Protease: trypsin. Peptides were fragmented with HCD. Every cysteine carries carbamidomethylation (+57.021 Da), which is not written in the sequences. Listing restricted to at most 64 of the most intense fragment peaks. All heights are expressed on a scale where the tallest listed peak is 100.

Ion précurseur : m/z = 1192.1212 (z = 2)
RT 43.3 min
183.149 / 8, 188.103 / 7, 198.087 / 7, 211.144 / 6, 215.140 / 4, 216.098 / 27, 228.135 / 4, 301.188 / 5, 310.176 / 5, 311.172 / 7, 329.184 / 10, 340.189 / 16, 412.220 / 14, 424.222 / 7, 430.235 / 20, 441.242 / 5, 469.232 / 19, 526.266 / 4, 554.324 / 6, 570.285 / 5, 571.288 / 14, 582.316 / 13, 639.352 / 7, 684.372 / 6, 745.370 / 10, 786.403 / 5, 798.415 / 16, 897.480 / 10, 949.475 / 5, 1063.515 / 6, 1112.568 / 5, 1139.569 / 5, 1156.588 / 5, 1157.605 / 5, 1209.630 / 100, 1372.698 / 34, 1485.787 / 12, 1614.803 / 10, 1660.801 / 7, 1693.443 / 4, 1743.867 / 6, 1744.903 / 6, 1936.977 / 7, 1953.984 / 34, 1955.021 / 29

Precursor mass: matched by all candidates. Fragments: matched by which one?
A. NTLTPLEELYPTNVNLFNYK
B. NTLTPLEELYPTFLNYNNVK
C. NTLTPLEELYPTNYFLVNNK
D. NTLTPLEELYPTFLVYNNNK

Candidate A: NTLTPLEELYPTNVNLFNYK. For the b and y ions, the match counts are 16 for A, 10 for B, 11 for C and 10 for D.

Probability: 0.99
Peak assignments:
m/z 183.149: PL-CO internal
m/z 188.103: a2
m/z 198.087: b2-H2O
m/z 211.144: PL internal
m/z 215.140: TL internal
m/z 216.098: b2
m/z 228.135: NL internal
m/z 301.188: a3
m/z 310.176: y2
m/z 311.172: b3-H2O
m/z 329.184: b3
m/z 340.189: PLE internal
m/z 412.220: b4-H2O
m/z 424.222: y3
m/z 430.235: b4
m/z 469.232: PLEE internal
m/z 526.266: PTNVN internal
m/z 571.288: y4
m/z 582.316: PLEEL internal
m/z 684.372: y5
m/z 798.415: y6
m/z 897.480: y7
m/z 1112.568: y9
m/z 1156.588: b10-H2O
m/z 1209.630: y10
m/z 1372.698: b12
m/z 1485.787: y12
m/z 1614.803: y13
m/z 1743.867: y14
m/z 1936.977: y16-NH3
m/z 1953.984: y16